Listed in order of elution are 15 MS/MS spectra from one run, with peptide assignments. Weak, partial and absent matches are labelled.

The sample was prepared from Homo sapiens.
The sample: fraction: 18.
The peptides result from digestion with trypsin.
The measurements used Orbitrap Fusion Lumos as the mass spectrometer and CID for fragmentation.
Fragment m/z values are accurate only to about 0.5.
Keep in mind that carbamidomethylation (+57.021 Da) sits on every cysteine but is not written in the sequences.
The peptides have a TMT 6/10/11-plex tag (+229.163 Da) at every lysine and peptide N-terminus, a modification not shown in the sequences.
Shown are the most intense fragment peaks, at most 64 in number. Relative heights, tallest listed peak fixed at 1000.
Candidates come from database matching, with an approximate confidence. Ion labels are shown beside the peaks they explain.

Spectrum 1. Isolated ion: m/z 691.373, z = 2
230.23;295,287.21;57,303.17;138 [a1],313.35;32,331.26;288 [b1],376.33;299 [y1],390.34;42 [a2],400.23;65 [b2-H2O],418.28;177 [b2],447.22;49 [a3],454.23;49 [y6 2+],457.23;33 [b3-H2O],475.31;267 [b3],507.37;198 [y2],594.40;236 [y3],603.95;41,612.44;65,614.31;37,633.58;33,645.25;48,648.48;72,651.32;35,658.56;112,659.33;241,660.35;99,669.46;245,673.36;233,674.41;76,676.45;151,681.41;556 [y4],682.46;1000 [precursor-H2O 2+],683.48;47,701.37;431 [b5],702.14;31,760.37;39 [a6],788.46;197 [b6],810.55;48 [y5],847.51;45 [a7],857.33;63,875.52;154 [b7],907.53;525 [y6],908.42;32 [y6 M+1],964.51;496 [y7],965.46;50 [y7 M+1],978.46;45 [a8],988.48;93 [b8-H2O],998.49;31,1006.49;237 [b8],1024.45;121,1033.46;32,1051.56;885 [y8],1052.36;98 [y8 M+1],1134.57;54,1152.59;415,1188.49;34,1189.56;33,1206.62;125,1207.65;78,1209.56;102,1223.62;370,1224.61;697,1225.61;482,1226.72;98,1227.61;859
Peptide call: TSGPESSMK
Match confidence: near certain, 99%
Could also be: n/a
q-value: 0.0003
Precursor neutral mass: 1380.731 Da
Order not shown by the fragments: none

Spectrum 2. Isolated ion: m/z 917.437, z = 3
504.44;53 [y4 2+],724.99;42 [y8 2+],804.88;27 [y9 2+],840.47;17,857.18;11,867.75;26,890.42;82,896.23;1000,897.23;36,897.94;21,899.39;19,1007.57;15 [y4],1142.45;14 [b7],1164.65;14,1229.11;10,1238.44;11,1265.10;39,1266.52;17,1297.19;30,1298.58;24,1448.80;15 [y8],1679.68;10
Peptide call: ENCM(ox)YQACPTQDCNKK
Match confidence: very likely, 90%
Could also be: n/a
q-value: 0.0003
Precursor neutral mass: 2749.289 Da
Order not shown by the fragments: E1-A7, P9-D12, C13-K16

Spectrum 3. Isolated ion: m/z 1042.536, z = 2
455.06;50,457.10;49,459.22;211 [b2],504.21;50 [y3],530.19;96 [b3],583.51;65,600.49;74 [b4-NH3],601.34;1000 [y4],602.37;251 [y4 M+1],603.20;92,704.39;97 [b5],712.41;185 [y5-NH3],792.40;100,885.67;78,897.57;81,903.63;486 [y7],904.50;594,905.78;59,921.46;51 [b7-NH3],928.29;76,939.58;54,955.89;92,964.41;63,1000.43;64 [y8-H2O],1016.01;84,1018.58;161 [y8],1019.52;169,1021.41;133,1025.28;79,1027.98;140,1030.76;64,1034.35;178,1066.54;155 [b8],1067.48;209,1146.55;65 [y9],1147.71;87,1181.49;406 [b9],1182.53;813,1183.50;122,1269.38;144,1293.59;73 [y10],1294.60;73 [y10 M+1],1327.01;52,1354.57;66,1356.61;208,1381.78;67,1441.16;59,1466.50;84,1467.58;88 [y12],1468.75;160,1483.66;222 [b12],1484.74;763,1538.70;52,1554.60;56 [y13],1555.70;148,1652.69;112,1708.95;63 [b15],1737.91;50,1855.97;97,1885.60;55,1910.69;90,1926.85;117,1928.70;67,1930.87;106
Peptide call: TQASSSFQDSSQPAGK
Match confidence: near certain, 99%
Could also be: n/a
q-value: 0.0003
Precursor neutral mass: 2083.057 Da
Order not shown by the fragments: T1-Q2, S10-Q12, A14-G15

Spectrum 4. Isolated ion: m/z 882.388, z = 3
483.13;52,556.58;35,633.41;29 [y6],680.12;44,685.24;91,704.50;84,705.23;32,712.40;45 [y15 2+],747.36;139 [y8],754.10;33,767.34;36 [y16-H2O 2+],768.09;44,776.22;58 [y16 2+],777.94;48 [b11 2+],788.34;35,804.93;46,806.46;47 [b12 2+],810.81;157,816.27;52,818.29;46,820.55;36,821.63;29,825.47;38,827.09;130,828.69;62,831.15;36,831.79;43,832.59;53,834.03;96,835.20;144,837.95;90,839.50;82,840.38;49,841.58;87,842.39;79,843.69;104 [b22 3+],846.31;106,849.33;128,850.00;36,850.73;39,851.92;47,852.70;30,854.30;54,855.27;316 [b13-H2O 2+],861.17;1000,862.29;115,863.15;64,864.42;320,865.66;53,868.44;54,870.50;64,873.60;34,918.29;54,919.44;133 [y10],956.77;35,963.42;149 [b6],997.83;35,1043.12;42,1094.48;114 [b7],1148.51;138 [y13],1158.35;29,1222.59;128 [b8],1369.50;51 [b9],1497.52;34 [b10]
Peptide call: M(ox)QAQMQMQM(ox)QGGDGDGGALGHHV
Match confidence: likely, 80%
Could also be: MQAQM(ox)QMQM(ox)QGGDGDGGALGHHV (long shot, 20%)
Same sequence; the site is what is uncertain.
Precursor neutral mass: 2644.142 Da

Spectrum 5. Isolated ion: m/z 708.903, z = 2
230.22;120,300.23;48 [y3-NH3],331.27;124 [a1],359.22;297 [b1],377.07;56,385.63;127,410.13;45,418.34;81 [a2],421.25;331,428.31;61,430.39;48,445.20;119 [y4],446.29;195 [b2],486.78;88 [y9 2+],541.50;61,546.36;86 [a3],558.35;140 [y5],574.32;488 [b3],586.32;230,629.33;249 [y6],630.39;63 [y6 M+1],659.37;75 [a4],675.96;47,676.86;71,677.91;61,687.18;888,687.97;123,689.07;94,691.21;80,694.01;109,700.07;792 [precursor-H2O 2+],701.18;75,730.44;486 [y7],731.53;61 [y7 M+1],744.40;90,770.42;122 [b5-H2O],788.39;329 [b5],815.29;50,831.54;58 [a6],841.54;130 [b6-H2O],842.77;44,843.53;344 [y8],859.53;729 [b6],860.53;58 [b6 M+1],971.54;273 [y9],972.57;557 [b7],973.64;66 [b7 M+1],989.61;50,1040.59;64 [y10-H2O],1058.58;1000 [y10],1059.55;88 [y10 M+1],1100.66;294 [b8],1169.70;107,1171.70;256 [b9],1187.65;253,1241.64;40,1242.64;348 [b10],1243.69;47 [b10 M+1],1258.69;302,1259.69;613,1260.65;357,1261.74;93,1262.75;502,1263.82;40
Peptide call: ESQLTALQAAR
Match confidence: near certain, 99%
Could also be: n/a
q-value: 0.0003
Precursor neutral mass: 1415.791 Da
Order not shown by the fragments: none

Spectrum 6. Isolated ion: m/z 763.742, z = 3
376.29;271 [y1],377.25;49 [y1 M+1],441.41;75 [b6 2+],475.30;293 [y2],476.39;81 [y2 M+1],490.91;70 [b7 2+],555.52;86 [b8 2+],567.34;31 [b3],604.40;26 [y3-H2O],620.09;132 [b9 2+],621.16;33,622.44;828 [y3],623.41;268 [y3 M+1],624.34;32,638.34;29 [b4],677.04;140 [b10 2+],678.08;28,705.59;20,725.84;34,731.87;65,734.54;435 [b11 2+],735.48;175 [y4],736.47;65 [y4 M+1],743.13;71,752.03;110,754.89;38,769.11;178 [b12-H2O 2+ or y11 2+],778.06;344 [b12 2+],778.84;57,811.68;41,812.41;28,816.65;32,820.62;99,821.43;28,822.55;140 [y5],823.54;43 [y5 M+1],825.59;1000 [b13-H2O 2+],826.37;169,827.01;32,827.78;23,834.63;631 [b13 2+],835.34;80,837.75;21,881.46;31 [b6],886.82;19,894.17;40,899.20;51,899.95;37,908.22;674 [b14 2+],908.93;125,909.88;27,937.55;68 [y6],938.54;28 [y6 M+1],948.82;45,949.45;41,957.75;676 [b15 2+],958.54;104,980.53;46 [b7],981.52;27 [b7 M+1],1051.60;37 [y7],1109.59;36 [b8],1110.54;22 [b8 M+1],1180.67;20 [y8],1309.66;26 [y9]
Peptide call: SHIANEVEENDSIFVK
Match confidence: near certain, 99%
Could also be: n/a
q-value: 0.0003
Precursor neutral mass: 2288.204 Da
Order not shown by the fragments: S1-I3, N5-E6

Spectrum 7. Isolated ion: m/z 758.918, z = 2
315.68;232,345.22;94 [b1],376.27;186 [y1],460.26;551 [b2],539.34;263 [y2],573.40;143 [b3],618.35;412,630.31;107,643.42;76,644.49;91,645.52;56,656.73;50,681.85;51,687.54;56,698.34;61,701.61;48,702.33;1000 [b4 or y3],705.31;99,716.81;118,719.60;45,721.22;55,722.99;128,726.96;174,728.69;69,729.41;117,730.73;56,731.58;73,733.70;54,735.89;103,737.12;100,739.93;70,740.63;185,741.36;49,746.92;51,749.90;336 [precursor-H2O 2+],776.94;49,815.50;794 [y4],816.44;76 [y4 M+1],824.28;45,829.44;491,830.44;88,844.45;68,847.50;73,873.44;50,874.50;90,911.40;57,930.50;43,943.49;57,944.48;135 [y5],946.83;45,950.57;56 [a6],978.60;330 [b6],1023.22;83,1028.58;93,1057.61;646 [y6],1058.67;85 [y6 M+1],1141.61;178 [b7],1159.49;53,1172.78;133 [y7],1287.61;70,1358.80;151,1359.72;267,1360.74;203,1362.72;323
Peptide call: DDLELYYK
Match confidence: near certain, 99%
Could also be: n/a
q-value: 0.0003
Precursor neutral mass: 1515.821 Da
Order not shown by the fragments: L5-Y6

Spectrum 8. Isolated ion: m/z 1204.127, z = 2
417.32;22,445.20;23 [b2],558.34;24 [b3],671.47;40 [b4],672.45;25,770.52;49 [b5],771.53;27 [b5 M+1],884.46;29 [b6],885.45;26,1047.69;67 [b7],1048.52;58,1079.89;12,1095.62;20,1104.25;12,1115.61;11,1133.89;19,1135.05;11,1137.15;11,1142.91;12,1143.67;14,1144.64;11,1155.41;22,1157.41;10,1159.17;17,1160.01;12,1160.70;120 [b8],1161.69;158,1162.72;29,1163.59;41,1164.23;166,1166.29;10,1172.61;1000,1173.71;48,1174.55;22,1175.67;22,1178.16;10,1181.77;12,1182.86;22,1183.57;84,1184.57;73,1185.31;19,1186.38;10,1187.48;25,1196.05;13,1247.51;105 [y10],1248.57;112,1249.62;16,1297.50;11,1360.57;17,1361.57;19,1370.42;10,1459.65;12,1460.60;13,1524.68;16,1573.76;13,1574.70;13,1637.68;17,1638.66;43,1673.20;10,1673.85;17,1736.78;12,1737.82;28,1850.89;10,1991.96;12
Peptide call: TNLIVNYLPQNM(ox)TQDELR
Match confidence: very likely, 90%
Could also be: n/a
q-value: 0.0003
Precursor neutral mass: 2406.239 Da
Order not shown by the fragments: T1-N2, P9-R18

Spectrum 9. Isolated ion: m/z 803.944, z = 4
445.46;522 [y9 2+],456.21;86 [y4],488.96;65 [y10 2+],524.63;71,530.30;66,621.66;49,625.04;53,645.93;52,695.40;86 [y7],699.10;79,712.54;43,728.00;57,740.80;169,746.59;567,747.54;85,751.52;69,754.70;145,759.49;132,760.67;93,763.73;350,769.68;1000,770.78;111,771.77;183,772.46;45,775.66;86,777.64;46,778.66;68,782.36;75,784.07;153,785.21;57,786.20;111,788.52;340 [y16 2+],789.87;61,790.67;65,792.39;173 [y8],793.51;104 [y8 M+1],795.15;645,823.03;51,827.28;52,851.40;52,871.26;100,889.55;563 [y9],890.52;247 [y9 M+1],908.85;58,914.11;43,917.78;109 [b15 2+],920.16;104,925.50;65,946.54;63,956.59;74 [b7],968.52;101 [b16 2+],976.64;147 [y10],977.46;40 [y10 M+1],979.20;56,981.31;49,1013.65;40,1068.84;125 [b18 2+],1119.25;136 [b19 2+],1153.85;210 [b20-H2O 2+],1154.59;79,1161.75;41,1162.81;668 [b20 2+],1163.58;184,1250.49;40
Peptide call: LSGINEIPRPFSPPVTSNTSPPPAAPLAR
Match confidence: very likely, 90%
Could also be: n/a
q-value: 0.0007
Precursor neutral mass: 3211.747 Da
Order not shown by the fragments: L1-I7, P8-P13, P14-V15, S17-N18, P23-A25, P26-R29

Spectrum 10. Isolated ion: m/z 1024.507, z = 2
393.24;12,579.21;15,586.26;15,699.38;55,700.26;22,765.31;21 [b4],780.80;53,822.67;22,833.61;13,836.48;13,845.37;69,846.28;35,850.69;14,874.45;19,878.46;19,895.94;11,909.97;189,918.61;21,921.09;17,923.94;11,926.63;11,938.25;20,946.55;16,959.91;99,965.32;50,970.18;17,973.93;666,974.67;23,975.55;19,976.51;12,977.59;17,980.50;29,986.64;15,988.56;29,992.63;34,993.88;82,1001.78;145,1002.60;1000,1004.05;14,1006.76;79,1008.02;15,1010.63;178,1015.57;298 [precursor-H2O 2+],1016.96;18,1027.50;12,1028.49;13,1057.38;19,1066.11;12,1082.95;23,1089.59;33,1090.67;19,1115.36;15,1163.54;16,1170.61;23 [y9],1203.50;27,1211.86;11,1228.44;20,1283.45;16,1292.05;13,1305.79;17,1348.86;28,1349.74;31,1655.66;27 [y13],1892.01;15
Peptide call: YWGEIISQQYNFDR
Match confidence: very likely, 90%
Could also be: n/a
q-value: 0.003
Precursor neutral mass: 2046.999 Da
Order not shown by the fragments: W2-E4, I6-R14

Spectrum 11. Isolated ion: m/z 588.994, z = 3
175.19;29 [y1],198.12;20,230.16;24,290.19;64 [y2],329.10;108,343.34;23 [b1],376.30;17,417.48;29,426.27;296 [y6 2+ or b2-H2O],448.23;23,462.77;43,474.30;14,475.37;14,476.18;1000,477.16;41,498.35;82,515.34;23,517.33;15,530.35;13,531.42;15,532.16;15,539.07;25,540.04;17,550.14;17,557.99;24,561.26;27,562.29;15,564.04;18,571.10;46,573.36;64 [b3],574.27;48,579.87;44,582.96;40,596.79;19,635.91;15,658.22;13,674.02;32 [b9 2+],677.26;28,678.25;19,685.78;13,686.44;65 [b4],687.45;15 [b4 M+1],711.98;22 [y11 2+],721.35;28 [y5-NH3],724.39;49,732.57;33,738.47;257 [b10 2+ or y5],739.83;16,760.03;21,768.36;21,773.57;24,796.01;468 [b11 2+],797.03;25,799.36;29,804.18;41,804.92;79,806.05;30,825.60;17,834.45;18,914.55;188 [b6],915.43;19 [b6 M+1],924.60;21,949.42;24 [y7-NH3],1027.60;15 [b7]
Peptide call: LTELLDLYREDR
Match confidence: near certain, 99%
Could also be: n/a
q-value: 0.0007
Precursor neutral mass: 1763.960 Da
Order not shown by the fragments: T2-E3, L5-D6, Y8-R9

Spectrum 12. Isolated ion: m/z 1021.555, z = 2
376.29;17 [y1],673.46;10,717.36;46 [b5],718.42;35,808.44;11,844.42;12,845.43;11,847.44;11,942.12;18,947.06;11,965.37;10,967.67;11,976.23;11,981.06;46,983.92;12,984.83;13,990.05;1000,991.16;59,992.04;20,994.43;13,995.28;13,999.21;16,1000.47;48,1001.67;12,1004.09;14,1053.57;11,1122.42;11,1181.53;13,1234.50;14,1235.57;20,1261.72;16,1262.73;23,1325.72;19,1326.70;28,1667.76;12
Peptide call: AGPFDEFQIATM(ox)LK
Match confidence: toss-up, 60%
Could also be: n/a
Precursor neutral mass: 2041.095 Da

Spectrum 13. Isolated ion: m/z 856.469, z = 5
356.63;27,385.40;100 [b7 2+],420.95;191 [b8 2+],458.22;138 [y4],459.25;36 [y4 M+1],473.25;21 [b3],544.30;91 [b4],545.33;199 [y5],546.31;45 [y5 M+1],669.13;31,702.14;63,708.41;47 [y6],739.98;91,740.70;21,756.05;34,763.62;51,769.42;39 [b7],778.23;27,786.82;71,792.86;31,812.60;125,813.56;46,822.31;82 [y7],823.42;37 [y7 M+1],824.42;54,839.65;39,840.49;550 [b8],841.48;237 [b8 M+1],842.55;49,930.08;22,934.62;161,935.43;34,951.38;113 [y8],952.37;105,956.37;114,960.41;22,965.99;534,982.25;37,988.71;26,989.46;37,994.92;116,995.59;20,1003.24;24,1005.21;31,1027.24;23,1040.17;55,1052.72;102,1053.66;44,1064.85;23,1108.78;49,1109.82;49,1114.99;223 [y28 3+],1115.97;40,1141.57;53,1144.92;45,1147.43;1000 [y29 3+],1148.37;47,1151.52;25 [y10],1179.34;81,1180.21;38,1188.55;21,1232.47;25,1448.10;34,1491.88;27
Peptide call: ATAAPAGAPPQPQDLEFTKLPNGLVIASLENYSPVSR
Match confidence: very likely, 90%
Could also be: n/a
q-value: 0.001
Precursor neutral mass: 4277.309 Da
Order not shown by the fragments: A1-A3, P5-G7, P10-A27, S28-L29, P34-R37

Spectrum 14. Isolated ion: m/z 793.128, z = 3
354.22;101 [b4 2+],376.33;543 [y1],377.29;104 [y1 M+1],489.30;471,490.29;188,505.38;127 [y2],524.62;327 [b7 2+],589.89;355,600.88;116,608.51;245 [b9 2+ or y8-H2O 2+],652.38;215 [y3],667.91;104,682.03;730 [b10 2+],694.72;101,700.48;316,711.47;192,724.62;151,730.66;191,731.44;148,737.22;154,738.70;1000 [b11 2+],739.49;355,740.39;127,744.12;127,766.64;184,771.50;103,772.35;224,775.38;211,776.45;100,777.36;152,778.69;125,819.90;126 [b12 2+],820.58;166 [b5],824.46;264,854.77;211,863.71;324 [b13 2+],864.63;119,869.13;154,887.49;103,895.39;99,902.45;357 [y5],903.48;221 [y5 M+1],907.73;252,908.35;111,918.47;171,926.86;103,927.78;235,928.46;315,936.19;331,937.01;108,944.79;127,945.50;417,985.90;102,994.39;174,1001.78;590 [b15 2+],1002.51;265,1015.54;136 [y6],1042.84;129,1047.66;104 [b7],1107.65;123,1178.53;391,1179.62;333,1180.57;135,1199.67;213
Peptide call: VLQHILNPAFLYSFEK
Match confidence: near certain, 99%
Could also be: n/a
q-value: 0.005
Precursor neutral mass: 2376.362 Da
Order not shown by the fragments: V1-H4, L6-N7, P8-F10

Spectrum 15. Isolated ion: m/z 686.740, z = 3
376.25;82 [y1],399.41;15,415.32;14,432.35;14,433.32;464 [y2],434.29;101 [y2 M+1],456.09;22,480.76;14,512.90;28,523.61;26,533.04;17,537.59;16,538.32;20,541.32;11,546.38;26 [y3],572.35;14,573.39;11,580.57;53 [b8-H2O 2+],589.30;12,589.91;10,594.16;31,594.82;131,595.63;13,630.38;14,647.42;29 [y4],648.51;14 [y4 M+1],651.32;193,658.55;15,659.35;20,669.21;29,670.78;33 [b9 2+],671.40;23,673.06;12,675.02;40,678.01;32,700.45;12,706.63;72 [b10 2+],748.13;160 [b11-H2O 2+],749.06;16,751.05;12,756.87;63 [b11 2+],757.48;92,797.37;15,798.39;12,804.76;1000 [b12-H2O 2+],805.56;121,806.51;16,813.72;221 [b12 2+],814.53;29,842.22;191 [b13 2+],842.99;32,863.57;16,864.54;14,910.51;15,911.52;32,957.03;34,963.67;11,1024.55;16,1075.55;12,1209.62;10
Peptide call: YNFPLVTLYATLGK
Match confidence: very likely, 90%
Could also be: n/a
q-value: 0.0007
Precursor neutral mass: 2057.198 Da
Order not shown by the fragments: Y1-Y9